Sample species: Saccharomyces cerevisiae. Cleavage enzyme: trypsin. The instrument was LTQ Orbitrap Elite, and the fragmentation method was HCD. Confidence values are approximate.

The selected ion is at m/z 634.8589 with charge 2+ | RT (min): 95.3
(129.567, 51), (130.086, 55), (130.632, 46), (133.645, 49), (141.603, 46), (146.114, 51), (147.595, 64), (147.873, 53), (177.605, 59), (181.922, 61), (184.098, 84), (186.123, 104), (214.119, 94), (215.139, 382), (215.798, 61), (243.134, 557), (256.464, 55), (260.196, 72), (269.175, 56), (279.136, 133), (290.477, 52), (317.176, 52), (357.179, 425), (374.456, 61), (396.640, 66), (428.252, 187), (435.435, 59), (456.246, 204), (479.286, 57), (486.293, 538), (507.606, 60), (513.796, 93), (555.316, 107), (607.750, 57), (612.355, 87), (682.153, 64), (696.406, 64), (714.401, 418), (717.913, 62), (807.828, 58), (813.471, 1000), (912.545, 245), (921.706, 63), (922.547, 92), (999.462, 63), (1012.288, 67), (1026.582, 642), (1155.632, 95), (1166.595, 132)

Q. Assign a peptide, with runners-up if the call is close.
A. LENVVK(succ)PEIK (99%)

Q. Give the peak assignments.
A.
ion	m/z
y1-NH3	130.086
NV-CO internal	186.123
NV internal	214.119
a2	215.139
b2	243.134
y2	260.196
b3	357.179
a4	428.252
b4	456.246
y4	486.293
y8++	513.796
b5	555.316
y5	714.401
y6	813.471
y7	912.545
y8	1026.582
y9	1155.632

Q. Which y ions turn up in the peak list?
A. y2, y4, y5, y6, y7, y8 and y9.